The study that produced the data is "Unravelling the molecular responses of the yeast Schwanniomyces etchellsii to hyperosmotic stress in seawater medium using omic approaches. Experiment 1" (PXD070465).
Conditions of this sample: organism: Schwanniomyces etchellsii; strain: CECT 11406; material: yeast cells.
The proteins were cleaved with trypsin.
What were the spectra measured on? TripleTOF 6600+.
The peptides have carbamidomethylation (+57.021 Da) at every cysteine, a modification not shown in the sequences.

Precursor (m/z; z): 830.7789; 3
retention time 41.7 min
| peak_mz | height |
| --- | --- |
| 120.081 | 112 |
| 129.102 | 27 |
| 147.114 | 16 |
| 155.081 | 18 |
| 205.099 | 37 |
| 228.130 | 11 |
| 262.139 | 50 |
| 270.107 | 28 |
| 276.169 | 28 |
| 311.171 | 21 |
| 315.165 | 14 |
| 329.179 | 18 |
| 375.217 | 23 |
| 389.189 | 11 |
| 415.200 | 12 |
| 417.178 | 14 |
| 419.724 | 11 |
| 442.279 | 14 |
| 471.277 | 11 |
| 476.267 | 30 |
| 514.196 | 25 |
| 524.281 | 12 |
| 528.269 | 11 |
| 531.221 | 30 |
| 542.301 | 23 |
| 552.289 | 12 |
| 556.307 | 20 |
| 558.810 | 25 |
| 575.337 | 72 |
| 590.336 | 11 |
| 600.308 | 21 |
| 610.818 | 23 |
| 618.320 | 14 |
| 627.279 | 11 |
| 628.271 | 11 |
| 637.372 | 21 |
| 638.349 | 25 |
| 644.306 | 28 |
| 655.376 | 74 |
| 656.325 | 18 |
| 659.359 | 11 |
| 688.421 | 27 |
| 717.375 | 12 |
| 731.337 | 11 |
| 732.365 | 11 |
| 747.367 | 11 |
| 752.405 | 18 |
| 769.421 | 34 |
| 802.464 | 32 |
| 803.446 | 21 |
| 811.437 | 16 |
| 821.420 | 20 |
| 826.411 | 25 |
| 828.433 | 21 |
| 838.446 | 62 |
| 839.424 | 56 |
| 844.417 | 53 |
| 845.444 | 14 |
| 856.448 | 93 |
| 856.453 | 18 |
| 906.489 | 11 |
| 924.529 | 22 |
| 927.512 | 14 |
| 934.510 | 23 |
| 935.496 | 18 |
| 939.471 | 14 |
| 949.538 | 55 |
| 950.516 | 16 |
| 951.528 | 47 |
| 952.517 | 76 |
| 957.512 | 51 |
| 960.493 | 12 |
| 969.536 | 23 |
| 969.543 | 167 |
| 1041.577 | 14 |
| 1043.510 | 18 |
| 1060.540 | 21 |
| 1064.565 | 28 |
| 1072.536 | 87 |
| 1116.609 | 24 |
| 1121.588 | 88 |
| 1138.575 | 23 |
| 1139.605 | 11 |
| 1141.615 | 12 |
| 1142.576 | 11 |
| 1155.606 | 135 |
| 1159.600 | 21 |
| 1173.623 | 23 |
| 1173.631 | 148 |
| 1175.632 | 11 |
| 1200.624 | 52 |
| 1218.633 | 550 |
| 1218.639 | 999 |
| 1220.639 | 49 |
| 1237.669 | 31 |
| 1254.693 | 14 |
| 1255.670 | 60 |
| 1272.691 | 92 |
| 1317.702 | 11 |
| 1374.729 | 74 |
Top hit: LSQLNVNSIFGVPGDFNLSLLDK - 0.99
Formula: C113H180N28O35
Mass error: -0.7 ppm
Bonds covered: 18 of 22
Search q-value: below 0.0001
Observed mass: 2489.315 Da
Residues whose order the peaks leave open: L1-Q3, L4-N5, S19-L20
Peaks accounted for: 1218.639 = y(11), 1155.606 = b(11)-H2O, 120.081 = imm(F), 1272.691 = b(12), 1121.588 = y(10), 952.517 = b(9)-NH3, 1374.729 = y(13), 655.376 = b(6), 575.337 = y(5), 838.446 = b(8)-H2O, 1255.670 = b(12)-NH3, 839.424 = b(8)-NH3, 949.538 = y(8), 1200.624 = y(11)-H2O, 262.139 = y(2), 951.528 = b(9)-H2O, 769.421 = b(7), 802.464 = y(7), 531.221 = int PGDFN, 270.107 = int PGD, 644.306 = int PGDFNL, 1064.565 = y(9), 129.102 = y(1)-H2O, 688.421 = y(6), 638.349 = b(6)-NH3, 1116.609 = b(10), 375.217 = y(3), 969.536 = b(9), 1173.623 = b(11), 311.171 = b(3)-H2O, 637.372 = b(6)-H2O, 556.307 = b(5), 155.081 = int PG, 329.179 = b(3), 752.405 = b(7)-NH3, 856.453 = b(8), 147.114 = y(1), 315.165 = int NSI, 417.178 = int PGDF, 1254.693 = b(12)-H2O, 552.289 = y(10)-H2O^2+, 524.281 = y(9)-NH3^2+, 471.277 = y(4)-NH3, 659.359 = y(12)^2+, 1317.702 = y(12)